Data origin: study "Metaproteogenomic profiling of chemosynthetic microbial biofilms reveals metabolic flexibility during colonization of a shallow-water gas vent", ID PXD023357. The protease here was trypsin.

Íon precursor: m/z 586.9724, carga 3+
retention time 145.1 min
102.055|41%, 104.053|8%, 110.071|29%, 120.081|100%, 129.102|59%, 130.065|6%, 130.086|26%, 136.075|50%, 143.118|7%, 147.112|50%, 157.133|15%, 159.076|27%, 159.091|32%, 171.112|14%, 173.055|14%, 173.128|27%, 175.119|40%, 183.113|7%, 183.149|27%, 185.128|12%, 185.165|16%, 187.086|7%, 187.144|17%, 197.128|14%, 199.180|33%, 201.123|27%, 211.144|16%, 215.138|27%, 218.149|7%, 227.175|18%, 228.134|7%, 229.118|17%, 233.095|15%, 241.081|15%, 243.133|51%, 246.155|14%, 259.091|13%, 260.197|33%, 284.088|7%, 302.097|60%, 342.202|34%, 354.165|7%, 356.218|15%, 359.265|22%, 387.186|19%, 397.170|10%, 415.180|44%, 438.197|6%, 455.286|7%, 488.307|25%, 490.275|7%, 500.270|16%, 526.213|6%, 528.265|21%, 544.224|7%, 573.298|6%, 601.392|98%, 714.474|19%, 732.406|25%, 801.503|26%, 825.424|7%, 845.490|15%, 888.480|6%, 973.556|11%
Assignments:
* 147.112 = y1 +K
* 260.197 = y2 +I
* 359.265 = y3 +V
* 488.307 = y4 +E
* 601.392 = y5 +I
* 714.474 = y6 +I
* 801.503 = y7 +S
* 973.556 = y9 +GD
* 173.055 = b2 +DG
* 302.097 = b3 +E
* 415.180 = b4 +I
* 528.265 = b5 +I
* 129.102 = y1-H2O
* 130.086 = y1-NH3
* 284.088 = b3-H2O
* 397.170 = b4-H2O
* 387.186 = a4
* 500.270 = a5
* 342.202 = internal IEV
* 356.218 = internal EII
* 455.286 = internal IIEV
* 102.055 = immonium E
Candidate sequences:
  DGEIIEEGDSIIEVIK	99%
Formula: C76H127N17O30
Explained intensity: 45%
Bond coverage: 12 of 15